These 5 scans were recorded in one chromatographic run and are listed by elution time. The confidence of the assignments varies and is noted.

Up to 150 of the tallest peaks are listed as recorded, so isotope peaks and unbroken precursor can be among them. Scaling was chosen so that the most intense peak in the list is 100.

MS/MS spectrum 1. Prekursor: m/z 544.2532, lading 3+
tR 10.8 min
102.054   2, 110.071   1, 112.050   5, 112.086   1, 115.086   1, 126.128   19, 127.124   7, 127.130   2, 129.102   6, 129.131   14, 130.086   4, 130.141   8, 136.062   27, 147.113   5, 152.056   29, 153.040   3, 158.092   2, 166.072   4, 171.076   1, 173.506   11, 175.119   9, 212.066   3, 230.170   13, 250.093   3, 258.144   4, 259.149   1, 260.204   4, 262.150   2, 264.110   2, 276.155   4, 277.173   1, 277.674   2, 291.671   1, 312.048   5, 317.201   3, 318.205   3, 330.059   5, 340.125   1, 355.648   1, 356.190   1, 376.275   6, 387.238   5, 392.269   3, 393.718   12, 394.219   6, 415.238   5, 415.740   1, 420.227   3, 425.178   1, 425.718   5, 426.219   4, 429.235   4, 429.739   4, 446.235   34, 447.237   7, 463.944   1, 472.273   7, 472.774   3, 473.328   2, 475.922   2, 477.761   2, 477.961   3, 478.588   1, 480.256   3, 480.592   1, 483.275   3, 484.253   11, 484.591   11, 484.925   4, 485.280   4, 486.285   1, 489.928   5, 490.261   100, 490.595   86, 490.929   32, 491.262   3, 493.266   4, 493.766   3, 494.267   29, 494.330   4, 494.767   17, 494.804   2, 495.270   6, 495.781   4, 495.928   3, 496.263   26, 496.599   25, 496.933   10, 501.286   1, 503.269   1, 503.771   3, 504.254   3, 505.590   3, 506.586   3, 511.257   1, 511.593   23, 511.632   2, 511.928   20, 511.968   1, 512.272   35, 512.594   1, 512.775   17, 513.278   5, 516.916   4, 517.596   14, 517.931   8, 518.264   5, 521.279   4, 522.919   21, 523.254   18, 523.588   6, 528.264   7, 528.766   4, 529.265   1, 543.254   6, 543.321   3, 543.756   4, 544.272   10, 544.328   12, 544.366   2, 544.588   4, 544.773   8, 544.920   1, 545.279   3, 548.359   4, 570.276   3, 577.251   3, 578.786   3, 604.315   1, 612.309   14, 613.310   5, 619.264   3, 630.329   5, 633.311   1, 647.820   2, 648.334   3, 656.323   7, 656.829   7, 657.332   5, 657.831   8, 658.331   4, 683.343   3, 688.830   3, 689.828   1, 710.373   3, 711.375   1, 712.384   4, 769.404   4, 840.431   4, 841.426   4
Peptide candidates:
  [TMT6plex]-M[Oxidation]TSERAPS[Phospho]PSSR (very high, 98%)
Monoisotopic mass: 1629.7385 Da
Fragment annotation: 446.235 [y4], 511.593 [precursor-H3PO4(3+)], 522.919 [precursor-CH4SO(3+)], 511.928 [precursor-H3PO4(3+) isotope], 126.128 [reporter], 523.254 [precursor-CH4SO(3+) isotope], 612.309 [y6-H3PO4], 129.131 [reporter], 230.170 [cleaved tag], 175.119 [y1], 130.141 [reporter], 127.124 [reporter], 447.237 [y4 isotope], 528.264 [y10-H3PO4(2+)], 523.588 [precursor-CH4SO(3+) 2nd isotope], 425.718 [b5(2+)], 630.329 [b4-CH4SO], 613.310 [y6-H3PO4 isotope], 528.766 [y10-H3PO4(2+) isotope], 426.219 [b5(2+) isotope], 420.227 [y8-H3PO4(2+)], 577.251 [y10(2+)], 619.264 [y11-NH3(2+)], 683.343 [y7-H3PO4], 578.786 [y11-H3PO4(2+)], 262.150 [y2], 102.054 [E immonium], 158.092 [y1-NH3], 127.130 [reporter], 501.286 [b3-CH4SO], 529.265 [y10-H3PO4(2+) 2nd isotope], 355.648 [y6(2+)], 112.086 [R-NH3 immonium]

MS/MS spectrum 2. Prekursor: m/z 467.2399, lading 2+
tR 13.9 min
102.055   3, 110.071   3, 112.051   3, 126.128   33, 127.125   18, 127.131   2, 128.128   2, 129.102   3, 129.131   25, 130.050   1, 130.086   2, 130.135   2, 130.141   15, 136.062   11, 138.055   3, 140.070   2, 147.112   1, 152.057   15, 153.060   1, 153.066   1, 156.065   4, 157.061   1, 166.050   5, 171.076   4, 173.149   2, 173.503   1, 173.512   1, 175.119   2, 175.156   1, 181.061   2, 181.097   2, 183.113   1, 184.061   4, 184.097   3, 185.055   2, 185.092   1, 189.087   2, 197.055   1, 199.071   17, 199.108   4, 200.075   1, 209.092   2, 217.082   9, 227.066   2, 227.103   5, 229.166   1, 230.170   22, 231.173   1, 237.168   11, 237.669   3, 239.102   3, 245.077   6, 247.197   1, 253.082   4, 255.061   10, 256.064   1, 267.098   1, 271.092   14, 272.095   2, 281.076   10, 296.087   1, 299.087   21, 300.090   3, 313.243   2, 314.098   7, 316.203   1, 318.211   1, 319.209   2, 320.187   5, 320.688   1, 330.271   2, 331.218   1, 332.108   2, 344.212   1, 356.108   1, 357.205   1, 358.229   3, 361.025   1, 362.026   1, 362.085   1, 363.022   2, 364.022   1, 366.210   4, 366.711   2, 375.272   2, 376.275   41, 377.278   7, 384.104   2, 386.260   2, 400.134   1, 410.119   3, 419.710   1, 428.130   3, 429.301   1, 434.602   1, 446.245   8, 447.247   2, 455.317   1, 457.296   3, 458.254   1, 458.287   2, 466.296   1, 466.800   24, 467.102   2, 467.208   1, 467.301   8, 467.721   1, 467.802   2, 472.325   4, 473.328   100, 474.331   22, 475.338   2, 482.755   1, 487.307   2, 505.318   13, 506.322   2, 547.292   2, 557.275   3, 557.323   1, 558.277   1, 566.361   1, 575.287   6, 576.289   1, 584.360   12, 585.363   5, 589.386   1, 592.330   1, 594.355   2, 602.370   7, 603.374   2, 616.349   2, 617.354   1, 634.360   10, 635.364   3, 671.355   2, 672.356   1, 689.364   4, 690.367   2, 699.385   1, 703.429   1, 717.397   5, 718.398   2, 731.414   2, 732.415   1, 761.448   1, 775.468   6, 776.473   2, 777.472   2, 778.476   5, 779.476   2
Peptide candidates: unassigned

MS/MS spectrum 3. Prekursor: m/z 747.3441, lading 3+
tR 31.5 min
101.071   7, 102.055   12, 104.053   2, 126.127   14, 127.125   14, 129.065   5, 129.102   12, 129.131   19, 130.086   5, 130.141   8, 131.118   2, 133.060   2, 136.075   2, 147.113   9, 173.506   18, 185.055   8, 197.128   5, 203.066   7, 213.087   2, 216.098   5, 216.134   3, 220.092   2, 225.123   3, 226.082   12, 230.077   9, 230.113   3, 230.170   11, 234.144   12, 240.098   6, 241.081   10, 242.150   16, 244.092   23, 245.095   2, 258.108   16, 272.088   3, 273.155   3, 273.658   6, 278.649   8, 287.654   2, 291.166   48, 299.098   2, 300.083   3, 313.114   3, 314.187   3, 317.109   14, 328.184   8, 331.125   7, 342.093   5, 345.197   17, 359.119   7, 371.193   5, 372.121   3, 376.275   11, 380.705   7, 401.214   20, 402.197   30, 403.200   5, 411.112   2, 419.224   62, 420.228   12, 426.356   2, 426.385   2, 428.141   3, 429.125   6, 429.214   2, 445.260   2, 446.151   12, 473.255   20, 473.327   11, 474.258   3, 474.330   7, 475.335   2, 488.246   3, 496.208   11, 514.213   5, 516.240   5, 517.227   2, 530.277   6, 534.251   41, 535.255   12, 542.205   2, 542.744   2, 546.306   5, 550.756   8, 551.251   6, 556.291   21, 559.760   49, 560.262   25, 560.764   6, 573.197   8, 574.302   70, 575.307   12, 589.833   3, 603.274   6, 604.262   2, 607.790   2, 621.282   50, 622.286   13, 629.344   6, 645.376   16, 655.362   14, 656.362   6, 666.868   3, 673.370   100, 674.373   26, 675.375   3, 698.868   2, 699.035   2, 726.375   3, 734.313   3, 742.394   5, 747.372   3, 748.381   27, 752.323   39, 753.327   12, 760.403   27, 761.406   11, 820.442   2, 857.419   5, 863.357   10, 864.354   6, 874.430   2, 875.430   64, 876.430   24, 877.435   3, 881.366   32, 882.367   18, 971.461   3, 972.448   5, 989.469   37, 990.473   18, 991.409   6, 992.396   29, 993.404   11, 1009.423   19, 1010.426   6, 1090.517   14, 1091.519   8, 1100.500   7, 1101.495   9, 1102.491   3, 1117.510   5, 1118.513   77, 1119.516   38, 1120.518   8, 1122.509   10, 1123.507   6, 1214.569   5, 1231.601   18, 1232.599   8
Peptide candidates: unassigned

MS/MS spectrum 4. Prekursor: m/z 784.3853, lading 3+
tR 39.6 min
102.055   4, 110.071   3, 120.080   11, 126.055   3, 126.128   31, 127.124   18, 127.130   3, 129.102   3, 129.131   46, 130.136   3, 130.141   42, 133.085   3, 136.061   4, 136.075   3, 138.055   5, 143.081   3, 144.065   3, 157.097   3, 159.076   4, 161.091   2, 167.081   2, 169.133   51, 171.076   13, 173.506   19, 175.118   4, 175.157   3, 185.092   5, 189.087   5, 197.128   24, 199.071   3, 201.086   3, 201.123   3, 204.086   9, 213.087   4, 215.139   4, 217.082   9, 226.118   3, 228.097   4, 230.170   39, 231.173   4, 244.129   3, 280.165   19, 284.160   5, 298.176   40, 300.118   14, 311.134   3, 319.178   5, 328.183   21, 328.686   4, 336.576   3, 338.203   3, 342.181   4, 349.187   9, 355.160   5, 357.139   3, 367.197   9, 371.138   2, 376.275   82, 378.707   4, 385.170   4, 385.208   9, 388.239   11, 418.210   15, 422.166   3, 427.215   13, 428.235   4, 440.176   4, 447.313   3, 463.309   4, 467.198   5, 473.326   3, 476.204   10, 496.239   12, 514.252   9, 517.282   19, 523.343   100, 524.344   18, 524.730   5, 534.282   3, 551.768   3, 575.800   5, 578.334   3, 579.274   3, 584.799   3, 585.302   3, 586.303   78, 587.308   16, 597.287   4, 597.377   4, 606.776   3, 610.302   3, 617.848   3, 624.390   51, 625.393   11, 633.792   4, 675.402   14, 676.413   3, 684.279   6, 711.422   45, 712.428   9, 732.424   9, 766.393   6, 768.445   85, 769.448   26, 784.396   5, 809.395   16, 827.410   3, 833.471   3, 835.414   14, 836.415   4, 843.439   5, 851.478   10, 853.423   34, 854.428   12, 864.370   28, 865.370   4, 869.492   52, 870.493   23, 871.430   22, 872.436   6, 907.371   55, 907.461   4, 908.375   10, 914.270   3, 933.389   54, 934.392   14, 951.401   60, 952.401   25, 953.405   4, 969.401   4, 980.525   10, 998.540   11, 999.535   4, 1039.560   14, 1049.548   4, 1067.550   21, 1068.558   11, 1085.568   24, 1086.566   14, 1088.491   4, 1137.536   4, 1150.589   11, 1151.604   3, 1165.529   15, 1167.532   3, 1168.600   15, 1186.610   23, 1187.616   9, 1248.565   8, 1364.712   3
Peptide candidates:
  [TMT6plex]-SAES[Phospho]PTSPVTSETGSTFK[TMT6plex] (very high, 99%)
Monoisotopic mass: 2350.1347 Da
Fragment annotation: 523.343 [y2], 768.445 [y5], 376.275 [y1], 586.303 [b4-H3PO4], 951.401 [b7-H2O], 869.492 [y6], 169.133 [internal PV-CO], 624.390 [y3], 129.131 [reporter], 711.422 [y4], 130.141 [reporter], 298.176 [internal PVT], 230.170 [cleaved tag], 126.128 [reporter], 864.370 [b6-H2O], 769.448 [y5 isotope], 952.401 [b7-H2O isotope], 197.128 [internal PV], 1085.568 [y8], 1186.610 [y9], 870.493 [y6 isotope], 871.430 [b7-H3PO4], 1067.550 [b9-H3PO4], 280.165 [internal PVT-H2O], 517.282 [b3], 524.344 [y2 isotope], 127.124 [reporter], 587.308 [b4-H3PO4 isotope], 1168.600 [b10-H3PO4], 1165.529 [b9], 1086.566 [y8 isotope], 171.076 [internal TS-H2O], 625.393 [y3 isotope], 998.540 [y7], 1068.558 [b9-H3PO4 isotope], 388.239 [b2], 120.080 [F immonium], 851.478 [y6-H2O], 980.525 [y7-H2O], 1187.616 [y9 isotope], 712.428 [y4 isotope], 514.252 [internal PVTSE], 385.208 [internal TSPV], 217.082 [internal SE], 1248.565 [b10-H2O], 684.279 [b4], 872.436 [b7-H3PO4 isotope], 284.160 [internal SPV], 185.092 [internal SP], 189.087 [internal TS], 159.076 [internal TG], 231.173 [cleaved tag isotope], 999.535 [y7 isotope], 953.405 [b7-H2O 2nd isotope], 102.055 [E immonium], 1137.536 [a9], 865.370 [b6-H2O isotope], 201.123 [internal VT], 127.130 [reporter], 585.302 [y9-NH3(2+)], 534.282 [y8-H2O(2+)], 201.086 [internal AE], 157.097 [internal SP-CO], 584.799 [y9-H2O(2+)], 1364.712 [y11-H2O], 199.071 [internal SE-H2O], 130.136 [reporter], 167.081 [internal SP-H2O], 161.091 [internal TS-CO]

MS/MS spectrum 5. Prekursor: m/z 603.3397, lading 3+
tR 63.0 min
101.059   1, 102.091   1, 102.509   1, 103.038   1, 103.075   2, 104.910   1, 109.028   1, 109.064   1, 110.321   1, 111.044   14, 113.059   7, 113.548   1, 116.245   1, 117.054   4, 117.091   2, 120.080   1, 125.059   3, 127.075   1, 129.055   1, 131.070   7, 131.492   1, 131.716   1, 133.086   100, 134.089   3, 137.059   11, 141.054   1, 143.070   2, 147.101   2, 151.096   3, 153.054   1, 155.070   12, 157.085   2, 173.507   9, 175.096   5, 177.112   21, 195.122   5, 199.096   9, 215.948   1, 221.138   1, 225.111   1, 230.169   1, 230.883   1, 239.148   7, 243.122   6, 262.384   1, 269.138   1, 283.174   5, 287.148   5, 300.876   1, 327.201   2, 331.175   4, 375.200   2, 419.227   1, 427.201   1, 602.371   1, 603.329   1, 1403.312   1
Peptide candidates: unidentified

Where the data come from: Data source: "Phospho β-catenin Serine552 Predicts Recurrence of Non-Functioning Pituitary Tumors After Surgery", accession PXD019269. Derived from Homo sapiens. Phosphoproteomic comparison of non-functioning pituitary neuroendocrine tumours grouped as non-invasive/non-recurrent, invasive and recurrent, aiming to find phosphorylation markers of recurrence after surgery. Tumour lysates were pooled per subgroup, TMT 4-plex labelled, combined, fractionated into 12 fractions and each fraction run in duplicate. SDS lysis of frozen tumour tissue, pooling per subgroup, trypsin digestion, TMT 4-plex labelling, basic pH RP fractionation into 12 fractions, TiO2 phosphopeptide enrichment; nanoLC-MS/MS on Orbitrap Fusion/Velos, HCD, data-dependent. Proteins were digested with trypsin. Fragmentation by HCD.